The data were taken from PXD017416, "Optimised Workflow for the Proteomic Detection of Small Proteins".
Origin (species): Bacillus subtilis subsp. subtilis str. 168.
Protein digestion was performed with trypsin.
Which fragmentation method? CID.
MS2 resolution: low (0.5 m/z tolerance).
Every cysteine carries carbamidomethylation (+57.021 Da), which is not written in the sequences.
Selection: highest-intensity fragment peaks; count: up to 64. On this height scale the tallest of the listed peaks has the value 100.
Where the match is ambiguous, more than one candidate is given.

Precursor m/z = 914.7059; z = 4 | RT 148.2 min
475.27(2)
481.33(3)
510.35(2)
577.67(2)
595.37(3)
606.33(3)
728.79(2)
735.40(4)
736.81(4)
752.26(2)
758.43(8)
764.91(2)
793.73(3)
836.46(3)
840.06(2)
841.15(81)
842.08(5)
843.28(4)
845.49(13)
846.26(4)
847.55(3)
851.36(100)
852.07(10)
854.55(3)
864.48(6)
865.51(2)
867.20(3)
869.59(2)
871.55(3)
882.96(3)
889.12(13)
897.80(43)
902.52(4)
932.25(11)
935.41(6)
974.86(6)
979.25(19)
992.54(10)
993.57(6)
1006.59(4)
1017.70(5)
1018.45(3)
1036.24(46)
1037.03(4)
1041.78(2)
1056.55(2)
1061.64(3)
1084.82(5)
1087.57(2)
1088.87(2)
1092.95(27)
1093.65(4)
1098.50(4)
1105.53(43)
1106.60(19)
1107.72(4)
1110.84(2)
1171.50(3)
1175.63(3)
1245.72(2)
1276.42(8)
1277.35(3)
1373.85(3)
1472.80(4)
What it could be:
  FVEVMEEAGLPNGVLNYIPGDGAEIGDFLVEHPK | very strong, 99%
Modifications: none | Calculated monoisotopic mass: 3654.7916 Da | Error: +0.8 ppm | Protein's organism: Bacillus subtilis | Measured neutral mass: 3654.794 Da
Identified fragments:
851.36: y24 3+
841.15: y16 2+
1036.24: y19 2+
897.80: y17 2+
1105.53: b10
1092.95: y20 2+
979.25: y18 2+
1106.60: b10 13C
889.12: y25 3+ or y17-NH3 2+
845.49: y24-H2O 3+ or y24-NH3 3+
932.25: b17 2+
992.54: b9
1276.42: y24 2+
993.57: b9 13C
864.48: b7
935.41: b8
735.40: b6
1472.80: b14
1373.85: b13
606.33: b5
1087.57: b10-H2O
869.59: y7
510.35: y4
475.27: b4
865.51: b7 13C